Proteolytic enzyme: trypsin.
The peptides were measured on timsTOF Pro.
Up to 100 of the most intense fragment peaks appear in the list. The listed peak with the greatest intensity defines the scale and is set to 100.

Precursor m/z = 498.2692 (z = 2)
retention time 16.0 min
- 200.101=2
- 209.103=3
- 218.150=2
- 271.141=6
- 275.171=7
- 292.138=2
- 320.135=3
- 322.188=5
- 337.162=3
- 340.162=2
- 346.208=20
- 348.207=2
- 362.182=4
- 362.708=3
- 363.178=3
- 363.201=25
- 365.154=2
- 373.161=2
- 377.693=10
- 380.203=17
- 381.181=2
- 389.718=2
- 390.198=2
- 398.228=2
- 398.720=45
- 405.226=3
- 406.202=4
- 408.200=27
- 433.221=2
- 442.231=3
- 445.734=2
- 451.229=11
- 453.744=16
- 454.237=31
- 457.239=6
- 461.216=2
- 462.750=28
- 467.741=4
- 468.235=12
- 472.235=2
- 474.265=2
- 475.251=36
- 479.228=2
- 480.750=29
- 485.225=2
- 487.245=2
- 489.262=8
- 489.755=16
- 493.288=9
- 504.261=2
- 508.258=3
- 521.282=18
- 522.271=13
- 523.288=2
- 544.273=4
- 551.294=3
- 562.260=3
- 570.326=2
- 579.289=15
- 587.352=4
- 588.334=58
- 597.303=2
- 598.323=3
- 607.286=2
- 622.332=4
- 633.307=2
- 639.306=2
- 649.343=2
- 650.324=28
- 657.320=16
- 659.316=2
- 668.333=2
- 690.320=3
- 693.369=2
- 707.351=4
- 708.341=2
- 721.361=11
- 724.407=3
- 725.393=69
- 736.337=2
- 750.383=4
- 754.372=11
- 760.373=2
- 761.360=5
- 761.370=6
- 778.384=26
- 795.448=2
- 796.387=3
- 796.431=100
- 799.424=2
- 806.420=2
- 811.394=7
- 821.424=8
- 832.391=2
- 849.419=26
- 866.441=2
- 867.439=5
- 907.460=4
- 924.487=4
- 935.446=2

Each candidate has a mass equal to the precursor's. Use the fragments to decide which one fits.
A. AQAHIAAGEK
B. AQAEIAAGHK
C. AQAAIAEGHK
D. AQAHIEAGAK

Option D. Matched b and y fragment ions: 13 for A, 9 for B, 9 for C and 19 for D.

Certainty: 99%
Annotation:
  796.431 y8
  725.393 y7
  588.334 y6
  398.720 y8^2+
  475.251 y5
  454.237 y9-17^2+
  650.324 b6
  462.750 y9^2+
  408.200 b4
  849.419 b9
  778.384 b8
  363.201 y7^2+
  346.208 y4
  521.282 b5
  380.203 a4
  453.744 y9-18^2+
  489.755 p-17^2+
  721.361 b7
  451.229 AHIE internal
  493.288 a5
  489.262 p-18^2+
  821.424 a9
  275.171 y3
  271.141 b3
  457.239 y5-18
  761.360 b8-17
  322.188 AHI internal
  907.460 y9-17
  924.487 y9
  622.332 a6
  209.103 AH internal
  337.162 QAH internal
  200.101 b2
  760.373 b8-18
  832.391 b9-17
  381.181 b8-17^2+
  389.718 y8-18^2+
  570.326 y6-18
  218.150 y2
  693.369 a7
  504.261 b5-17